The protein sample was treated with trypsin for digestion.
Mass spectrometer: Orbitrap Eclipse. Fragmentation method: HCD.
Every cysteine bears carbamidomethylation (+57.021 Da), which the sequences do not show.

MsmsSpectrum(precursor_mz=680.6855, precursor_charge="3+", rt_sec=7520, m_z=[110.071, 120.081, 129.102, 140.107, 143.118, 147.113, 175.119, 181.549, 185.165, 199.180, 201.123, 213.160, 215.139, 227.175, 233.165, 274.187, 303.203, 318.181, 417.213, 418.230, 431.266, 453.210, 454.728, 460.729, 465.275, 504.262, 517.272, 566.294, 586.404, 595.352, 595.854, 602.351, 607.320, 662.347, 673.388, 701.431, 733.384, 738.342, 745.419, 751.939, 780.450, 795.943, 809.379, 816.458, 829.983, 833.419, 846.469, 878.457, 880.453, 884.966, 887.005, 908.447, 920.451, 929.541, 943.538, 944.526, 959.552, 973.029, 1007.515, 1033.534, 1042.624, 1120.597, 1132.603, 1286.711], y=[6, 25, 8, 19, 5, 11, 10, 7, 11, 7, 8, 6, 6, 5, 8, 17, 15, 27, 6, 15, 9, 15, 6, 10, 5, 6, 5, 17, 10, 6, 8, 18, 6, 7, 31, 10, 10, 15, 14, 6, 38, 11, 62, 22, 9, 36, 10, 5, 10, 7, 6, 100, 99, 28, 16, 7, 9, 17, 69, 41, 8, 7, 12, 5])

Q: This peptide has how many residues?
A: 19 residues.

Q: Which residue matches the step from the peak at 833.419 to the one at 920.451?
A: For a gap of 87.032, the match is serine (S), with residue mass 87.032.

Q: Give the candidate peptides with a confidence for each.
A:
#1 DLSHIGDAVVISCAK(+56.03)DGVK: probable

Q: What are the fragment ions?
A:
m/z 908.447: b(9)
m/z 920.451: y(8)
m/z 1007.515: b(10)
m/z 809.379: b(8)
m/z 1033.534: y(9)
m/z 833.419: y(7)
m/z 673.388: y(6)
m/z 602.351: y(5)
m/z 566.294: b(5)
m/z 418.230: y(4)
m/z 738.342: b(7)
m/z 303.203: y(3)
m/z 453.210: b(4)
m/z 1132.603: y(10)
m/z 147.113: y(1)
m/z 185.165: VI-CO internal
m/z 880.453: a(9)
m/z 460.729: y(8)++
m/z 129.102: y(1)-H2O
m/z 201.123: a(2)
m/z 1120.597: b(11)
m/z 417.213: y(7)++
m/z 504.262: b(10)++
m/z 454.728: b(9)++
m/z 110.071: immonium H
m/z 213.160: VI internal
m/z 517.272: y(9)++